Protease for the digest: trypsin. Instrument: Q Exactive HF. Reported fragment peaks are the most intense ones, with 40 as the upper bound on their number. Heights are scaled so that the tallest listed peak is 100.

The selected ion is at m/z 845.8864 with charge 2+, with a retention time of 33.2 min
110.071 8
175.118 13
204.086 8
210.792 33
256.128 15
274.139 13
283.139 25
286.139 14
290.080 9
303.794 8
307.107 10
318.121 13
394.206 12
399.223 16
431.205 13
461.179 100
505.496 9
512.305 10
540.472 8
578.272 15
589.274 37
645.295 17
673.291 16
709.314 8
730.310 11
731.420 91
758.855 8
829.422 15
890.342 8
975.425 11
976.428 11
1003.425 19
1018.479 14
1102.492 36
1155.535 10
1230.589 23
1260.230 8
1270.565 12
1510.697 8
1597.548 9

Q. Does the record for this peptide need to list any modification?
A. Yes. Modification list: carbamidomethylation on C8 and carbamidomethylation on C15.

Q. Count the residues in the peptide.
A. Its length is 15 residues.

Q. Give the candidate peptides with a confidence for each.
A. SSVFDHGC[+57.0215]IVKPGQC[+57.0215] [99%]

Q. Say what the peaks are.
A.
110.071: immonium H
256.128: b3-H2O
274.139: b3
283.139: internal PGQ
290.080: y2-NH3
307.107: y2
461.179: y4
578.272: y10++
589.274: y5
645.295: a6
673.291: b6
709.314: y12++
730.310: b7
758.855: y13++
890.342: b8
975.425: a9
976.428: a9 iso1
1003.425: b9
1018.479: y9
1102.492: b10
1155.535: y10
1230.589: b11
1270.565: y11

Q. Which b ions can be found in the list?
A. b3, b6, b7, b8, b9, b10 and b11.

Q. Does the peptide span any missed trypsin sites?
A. No missed cleavages.

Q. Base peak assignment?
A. That's y4 at m/z 461.179, in other words the last 4 residues (PGQC), charge 1+.